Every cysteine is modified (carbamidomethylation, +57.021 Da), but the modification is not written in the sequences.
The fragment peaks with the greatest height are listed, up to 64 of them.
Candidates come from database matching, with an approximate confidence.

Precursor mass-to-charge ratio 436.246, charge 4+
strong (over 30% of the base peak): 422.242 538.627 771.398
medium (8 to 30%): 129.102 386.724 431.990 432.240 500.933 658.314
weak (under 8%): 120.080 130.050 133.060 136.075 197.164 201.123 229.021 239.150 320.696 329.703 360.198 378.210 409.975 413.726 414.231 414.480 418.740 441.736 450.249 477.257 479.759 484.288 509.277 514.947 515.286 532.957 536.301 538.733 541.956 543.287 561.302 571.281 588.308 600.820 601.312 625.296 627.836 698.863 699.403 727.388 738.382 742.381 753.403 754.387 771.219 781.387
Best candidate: KLSGREIDVRIDRNA
Estimated confidence: low
Other candidates: KISGREIDVRLDRNA, low
Annotation, taking the likeliest candidate: internal LS = 201.123; y3 = 360.198; y7-NH3^2 = 413.726; y7^2 = 422.242; p-NH3^4 = 431.990; p-NH3^4 13C = 432.240; b8-NH3^2 = 441.736; b8^2 = 450.249; y8^2 = 479.759; internal IDVR = 484.288; y13^3 = 500.933; y9^2 = 536.301; y14^3 = 538.627; y5-NH3 = 571.281; y5 = 588.308; y10^2 = 600.820; y12-NH3^2 = 698.863; y6-NH3 = 727.388; y13-NH3^2 = 742.381

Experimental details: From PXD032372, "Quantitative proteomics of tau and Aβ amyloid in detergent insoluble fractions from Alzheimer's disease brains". The sample was obtained from Homo sapiens. Sample conditions: material: frontal cortex; clinical group: Alzheimer's disease. The digest was prepared with Lys-N. Spectra were acquired by HCD fragmentation; the instrument was Orbitrap Eclipse.